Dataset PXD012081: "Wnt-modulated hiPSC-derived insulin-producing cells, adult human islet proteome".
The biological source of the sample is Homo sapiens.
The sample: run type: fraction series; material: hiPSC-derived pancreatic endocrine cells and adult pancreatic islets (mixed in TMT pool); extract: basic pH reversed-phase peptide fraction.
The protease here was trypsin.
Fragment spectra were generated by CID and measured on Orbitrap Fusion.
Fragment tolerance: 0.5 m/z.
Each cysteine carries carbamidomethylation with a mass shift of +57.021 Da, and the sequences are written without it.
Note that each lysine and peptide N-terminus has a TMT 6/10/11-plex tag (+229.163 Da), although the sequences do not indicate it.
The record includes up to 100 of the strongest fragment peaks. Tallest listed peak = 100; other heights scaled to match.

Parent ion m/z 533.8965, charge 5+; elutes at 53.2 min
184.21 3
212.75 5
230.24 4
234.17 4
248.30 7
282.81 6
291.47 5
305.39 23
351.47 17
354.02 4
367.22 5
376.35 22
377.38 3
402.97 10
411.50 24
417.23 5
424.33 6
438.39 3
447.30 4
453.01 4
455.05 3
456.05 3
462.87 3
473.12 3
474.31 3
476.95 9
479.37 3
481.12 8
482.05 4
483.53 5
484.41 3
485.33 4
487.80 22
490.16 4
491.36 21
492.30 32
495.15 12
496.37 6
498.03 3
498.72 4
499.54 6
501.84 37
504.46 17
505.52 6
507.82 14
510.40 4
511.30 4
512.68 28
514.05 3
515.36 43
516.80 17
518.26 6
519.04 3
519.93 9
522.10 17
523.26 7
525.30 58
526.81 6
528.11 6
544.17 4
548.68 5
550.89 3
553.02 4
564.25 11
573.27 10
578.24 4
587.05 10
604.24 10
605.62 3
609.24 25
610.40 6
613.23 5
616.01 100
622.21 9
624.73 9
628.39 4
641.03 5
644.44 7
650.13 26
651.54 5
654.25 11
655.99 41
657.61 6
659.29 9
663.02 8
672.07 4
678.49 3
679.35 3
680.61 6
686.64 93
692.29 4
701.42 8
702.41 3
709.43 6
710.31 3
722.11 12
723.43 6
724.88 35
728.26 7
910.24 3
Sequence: HGANPDLRDEDGKTPLDK 0.99
Modified residues: only the fixed ones
Molecular formula: C106[13C]12H192N29[15N]3O37
Mass error: +0.8 ppm
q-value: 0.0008
Measured neutral mass: 2664.446 Da
Stretches of unproven order: L7-D9, E10-K13
Fragment assignments: y12³⁺ at 616.01 | y14³⁺ at 686.64 | b14³⁺ at 655.99 | y15³⁺ or b11²⁺ at 724.88 | b4 at 609.24 | b6²⁺ at 411.50 | b4²⁺ at 305.39 | y1 at 376.35 | y9³⁺ at 487.80 | y2 at 491.36 | y4²⁺ at 351.47 | y9-H2O²⁺ at 722.11 | b3 at 495.15 | y13³⁺ at 654.25 | y3 at 604.24 | b13³⁺ at 622.21 | y4 at 701.42 | b4 13C at 610.40 | b2 at 424.33 | b1 at 367.22 | y1 13C at 377.38 | y4 13C at 702.41